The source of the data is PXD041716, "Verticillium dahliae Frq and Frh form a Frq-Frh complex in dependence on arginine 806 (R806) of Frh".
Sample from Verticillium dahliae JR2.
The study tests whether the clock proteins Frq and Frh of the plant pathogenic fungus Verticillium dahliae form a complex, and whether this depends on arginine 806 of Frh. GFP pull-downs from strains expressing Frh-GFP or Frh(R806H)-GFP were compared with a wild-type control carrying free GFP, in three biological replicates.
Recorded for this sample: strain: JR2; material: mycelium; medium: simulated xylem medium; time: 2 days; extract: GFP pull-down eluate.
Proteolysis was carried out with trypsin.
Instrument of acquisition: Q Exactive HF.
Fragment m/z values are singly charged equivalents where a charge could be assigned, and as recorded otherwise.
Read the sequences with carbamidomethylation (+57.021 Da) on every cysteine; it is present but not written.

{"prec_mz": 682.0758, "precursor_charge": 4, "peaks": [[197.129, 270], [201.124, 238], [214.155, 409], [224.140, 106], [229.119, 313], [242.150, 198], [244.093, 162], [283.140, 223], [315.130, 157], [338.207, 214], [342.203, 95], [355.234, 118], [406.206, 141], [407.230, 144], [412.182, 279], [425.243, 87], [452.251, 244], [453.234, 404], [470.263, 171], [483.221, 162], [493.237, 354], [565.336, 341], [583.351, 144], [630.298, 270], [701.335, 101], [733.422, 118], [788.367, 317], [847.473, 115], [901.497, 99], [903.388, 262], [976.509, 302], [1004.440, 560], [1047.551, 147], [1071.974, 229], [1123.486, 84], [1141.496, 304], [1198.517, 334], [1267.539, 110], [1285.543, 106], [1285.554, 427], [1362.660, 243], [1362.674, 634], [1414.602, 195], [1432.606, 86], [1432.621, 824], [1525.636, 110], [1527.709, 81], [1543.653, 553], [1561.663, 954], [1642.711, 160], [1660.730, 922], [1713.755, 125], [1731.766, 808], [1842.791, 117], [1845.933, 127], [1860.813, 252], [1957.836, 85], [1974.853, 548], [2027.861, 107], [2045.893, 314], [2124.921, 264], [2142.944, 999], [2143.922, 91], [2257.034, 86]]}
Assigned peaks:
2142.944: y21
1561.663: y15
1660.730: y16
1432.621: y14
1731.766: y17
1004.440: y10
1543.653: y15-H2O
1974.853: y19
1285.554: y13
214.155: a2
453.234: b4-NH3
493.237: y5
565.336: b5-H2O
1198.517: y12
788.367: y8
2045.893: y20
229.119: LD internal
1141.496: y11
976.509: b9-H2O
412.182: PANE internal
630.298: y6
2124.921: y21-H2O
903.388: y9
1860.813: y18
452.251: b4-H2O
201.124: LD-CO internal
1071.974: y21++
283.140: PAN internal
338.207: b3-NH3
242.150: b2
1414.602: y14-H2O
470.263: b4
483.221: PANEA internal
244.093: NE internal
1642.711: y16-H2O
315.130: ANE internal
1047.551: b10-H2O
583.351: b5
406.206: y4
1713.755: y17-H2O
733.422: b7-H2O
355.234: b3
1842.791: y18-H2O
847.473: b8-H2O
1267.539: y13-H2O
224.140: b2-H2O
701.335: y7
342.203: LLD internal
1957.836: y19-NH3
1123.486: y11-H2O
Matches:
- QLLDLPANEAVEFSGHTDSAHSGSSR	confident, 99%
Formula: C114H177N35O43; Calculated mass: 2724.2739 Da; Backbone bonds with an ion: 21 of 25; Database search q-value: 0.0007